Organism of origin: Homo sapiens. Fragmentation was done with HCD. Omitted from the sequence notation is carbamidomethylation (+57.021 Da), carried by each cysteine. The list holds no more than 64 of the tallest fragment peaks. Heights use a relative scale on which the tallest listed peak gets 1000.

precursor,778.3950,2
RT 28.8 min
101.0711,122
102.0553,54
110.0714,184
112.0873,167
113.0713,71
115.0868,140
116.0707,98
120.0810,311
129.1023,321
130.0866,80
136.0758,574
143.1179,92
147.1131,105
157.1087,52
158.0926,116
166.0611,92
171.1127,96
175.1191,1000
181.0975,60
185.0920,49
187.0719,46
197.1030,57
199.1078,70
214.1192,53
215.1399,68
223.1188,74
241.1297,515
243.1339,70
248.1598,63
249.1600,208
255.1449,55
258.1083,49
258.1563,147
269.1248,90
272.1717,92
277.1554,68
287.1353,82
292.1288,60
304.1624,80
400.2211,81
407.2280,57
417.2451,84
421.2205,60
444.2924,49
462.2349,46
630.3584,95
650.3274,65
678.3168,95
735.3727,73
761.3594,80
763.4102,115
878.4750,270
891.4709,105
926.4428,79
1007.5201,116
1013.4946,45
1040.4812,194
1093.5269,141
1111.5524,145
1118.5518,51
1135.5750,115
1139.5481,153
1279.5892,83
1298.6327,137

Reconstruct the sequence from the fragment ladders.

Precursor m/z = 778.3950, charge = 2+, neutral mass = 1554.775 Da.

y series from the C-terminal end, starting value H2O + H+ (19.018):
y1 175.1191: +156.1013 = R
y2 304.1624: +129.0433 = E
y3 417.2451: +113.0827 = L/I
y5 630.3584: +213.1133 = perhaps G + R, or N + V (order unknown)
y7 878.4750: +248.1166 = perhaps F + T (order unknown)
y8 1007.5201: +129.0451 = E
y9 1135.5750: +128.0549 = Q
y10 1298.6327: +163.0577 = Y
MH+ - last y ion: 257.15 = perhaps E + K, or R + T (order unknown)

Starting from a proton (1.007), the b series reads from the N-terminus:
b2 258.1563: +257.1490 = perhaps E + K, or R + T (order unknown)
b3 421.2205: +163.0642 = Y
b5 678.3168: +257.0963 = perhaps C(+57.02) + P, or E + Q (order unknown)
b7 926.4428: +248.1260 = perhaps F + T (order unknown)
b8 1040.4812: +114.0384 = N
b9 1139.5481: +99.0669 = V
MH+ less water exceeds the last b ion by 398.22, corresponding to an unresolved gap

Sequence with mass gaps: <gap 257.1490>YQE<gap 248.1260>NVLER. I and L are not distinguished.

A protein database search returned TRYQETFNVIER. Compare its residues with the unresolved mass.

TR accounts for the 257.1490 gap (calc. 257.149).
TF accounts for the 248.1260 gap (calc. 248.116).
Calculated mass 1554.779 Da; observed 1554.775 Da.

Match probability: 0.99
Ion assignments:
175.1191	y1
136.0758	Imm-Y
241.1297	b2-NH3
120.0810	Imm-F
878.4750	y7
1040.4812	b8
112.0873	Imm-R-NH3
1139.5481	b9
258.1563	b2
1111.5524	a9
1298.6327	y10
101.0711	Imm-Q
158.0926	y1-NH3
1007.5201	y8
1135.5750	y9
678.3168	b5
630.3584	y5
417.2451	y3
287.1353	y2-NH3
400.2211	y3-NH3
761.3594	b6-H2O
304.1624	y2
926.4428	b7
243.1339	internal-IE
215.1399	internal-IE-CO
650.3274	a5
421.2205	b3
292.1288	internal-YQ
102.0553	Imm-E
214.1192	internal-NV
157.1087	y1-H2O
1118.5518	y9-NH3
258.1083	internal-QE
462.2349	internal-TFNV